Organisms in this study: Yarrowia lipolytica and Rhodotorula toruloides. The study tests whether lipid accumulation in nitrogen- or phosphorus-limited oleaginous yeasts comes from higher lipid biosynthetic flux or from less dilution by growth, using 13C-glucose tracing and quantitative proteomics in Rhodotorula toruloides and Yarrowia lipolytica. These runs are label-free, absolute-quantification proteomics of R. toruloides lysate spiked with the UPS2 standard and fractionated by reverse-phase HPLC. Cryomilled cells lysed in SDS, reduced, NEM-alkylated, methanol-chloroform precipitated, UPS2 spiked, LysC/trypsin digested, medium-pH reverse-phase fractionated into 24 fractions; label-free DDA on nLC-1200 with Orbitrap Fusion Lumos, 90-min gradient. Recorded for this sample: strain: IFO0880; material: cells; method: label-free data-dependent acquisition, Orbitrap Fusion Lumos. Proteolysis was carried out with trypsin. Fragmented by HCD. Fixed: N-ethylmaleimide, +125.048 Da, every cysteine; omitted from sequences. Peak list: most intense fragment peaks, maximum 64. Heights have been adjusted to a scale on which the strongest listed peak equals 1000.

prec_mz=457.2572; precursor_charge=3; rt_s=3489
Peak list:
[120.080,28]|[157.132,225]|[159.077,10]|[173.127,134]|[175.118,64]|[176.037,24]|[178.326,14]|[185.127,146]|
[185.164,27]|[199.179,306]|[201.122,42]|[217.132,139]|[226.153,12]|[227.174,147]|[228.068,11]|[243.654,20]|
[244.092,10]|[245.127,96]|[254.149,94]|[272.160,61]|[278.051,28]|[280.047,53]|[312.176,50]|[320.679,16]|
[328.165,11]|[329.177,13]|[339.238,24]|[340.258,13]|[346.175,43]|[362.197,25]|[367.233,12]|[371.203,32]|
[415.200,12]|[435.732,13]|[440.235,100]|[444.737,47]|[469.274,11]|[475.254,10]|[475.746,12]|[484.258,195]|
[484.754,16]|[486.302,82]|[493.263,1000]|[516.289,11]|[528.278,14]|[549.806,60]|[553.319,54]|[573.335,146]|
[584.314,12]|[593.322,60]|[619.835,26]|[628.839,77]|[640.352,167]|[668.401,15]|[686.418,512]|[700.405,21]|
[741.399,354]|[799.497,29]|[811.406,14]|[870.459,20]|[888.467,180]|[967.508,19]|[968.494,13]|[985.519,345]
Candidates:
1) LASLPFTSIQHR [0.99]
PTMs: none
Molecular formula: C62H100N18O17
Intensity explained: 71%
Cleavages seen: 11 of 11
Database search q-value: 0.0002
Measured neutral mass: 1368.750 Da
Order not shown by the fragments: none
Interpreted peaks: 493.263 (y8^2+), 741.399 (y6), 985.519 (y8), 157.132 (a2), 484.258 (y8-H2O^2+), 888.467 (y7), 640.352 (y5), 185.127 (b2), 217.132 (PF-CO internal), 173.127 (SL-CO internal), 440.235 (y3), 245.127 (PF internal), 254.149 (b3-H2O), 628.839 (y11^2+), 175.118 (y1), 272.160 (b3), 549.806 (y9^2+), 593.322 (y10^2+), 553.319 (y4), 312.176 (y2), 444.737 (y7^2+), 346.175 (PFT internal), 201.122 (SL internal), 371.203 (y6^2+), 120.080 (immonium F), 619.835 (y11-H2O^2+), 362.197 (y6-H2O^2+), 870.459 (y7-H2O), 967.508 (y8-H2O), 484.754 (y8-NH3^2+), 320.679 (y5^2+), 968.494 (y8-NH3), 435.732 (y7-H2O^2+), 367.233 (b4-H2O), 584.314 (y10-H2O^2+), 328.165 (PFT-H2O internal), 159.077 (AS internal)